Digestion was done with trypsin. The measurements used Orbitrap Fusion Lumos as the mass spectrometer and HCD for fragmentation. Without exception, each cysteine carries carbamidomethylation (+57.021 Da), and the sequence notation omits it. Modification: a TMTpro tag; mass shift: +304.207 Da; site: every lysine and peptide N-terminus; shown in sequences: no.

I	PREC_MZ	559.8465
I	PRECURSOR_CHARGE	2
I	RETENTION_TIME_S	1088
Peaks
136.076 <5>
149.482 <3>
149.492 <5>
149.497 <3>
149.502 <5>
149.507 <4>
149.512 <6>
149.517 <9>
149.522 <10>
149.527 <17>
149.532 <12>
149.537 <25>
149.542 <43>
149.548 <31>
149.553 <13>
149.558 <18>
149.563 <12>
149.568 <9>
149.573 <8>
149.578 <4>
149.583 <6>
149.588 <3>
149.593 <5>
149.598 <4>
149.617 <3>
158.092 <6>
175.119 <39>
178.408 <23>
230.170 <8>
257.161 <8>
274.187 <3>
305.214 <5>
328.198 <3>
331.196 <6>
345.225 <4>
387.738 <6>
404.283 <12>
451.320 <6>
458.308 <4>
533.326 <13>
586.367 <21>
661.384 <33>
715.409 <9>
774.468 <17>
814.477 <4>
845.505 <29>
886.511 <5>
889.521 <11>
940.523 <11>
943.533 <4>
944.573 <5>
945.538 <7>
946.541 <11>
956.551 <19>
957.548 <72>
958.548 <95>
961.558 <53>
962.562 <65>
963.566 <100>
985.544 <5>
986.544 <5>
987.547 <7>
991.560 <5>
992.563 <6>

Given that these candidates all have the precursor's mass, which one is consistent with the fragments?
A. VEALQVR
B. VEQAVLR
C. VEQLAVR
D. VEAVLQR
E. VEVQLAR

Answer: C, VEQLAVR. Matched ions (b and y): 8 for A, 8 for B, 12 for C, 6 for D and 6 for E.

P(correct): 0.99
Ions assigned:
- 175.119: y1 +R
- 274.187: y2 +V
- 345.225: y3 +A
- 458.308: y4 +L
- 586.367: y5 +Q
- 715.409: y6 +E
- 404.283: b1 +V
- 533.326: b2 +E
- 661.384: b3 +Q
- 774.468: b4 +L
- 845.505: b5 +A
- 944.573: b6 +V
- 158.092: y1-NH3
- 257.161: y2-NH3
- 328.198: y3-NH3
- 305.214: intact tag